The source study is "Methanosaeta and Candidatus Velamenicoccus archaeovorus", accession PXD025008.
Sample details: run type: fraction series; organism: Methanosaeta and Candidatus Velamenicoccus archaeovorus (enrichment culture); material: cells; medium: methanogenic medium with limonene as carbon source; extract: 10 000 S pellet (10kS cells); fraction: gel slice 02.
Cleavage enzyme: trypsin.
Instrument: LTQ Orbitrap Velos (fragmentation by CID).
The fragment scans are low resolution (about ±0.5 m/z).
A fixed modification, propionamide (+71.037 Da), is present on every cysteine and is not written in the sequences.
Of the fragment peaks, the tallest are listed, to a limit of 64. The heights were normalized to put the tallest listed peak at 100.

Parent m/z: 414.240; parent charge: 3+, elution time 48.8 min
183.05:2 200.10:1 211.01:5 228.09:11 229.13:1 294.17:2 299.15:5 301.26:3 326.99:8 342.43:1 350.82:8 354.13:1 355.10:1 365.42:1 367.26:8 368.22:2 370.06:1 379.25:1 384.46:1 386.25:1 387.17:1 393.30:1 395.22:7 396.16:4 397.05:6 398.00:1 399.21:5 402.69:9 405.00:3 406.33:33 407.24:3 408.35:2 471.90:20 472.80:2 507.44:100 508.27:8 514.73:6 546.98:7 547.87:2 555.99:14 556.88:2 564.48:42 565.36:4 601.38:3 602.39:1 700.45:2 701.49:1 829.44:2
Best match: LNALEVGHIFK
Estimated confidence: firm
Mods: none | Explained intensity: 68% | Cleavages seen: 6 of 10 | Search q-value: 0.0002
Identified fragments: b2-NH3 (211.01), b2 (228.09), b3 (299.15), y5 2+ (301.26), y6 2+ (350.82), b4-NH3 (395.22), y7-H2O 2+ (406.33), y8 2+ (471.90), y9 2+ (507.44), y10 2+ (564.48), y5 (601.38), y5 iso1 (602.39), y6 (700.45), y6 iso1 (701.49), y7 (829.44)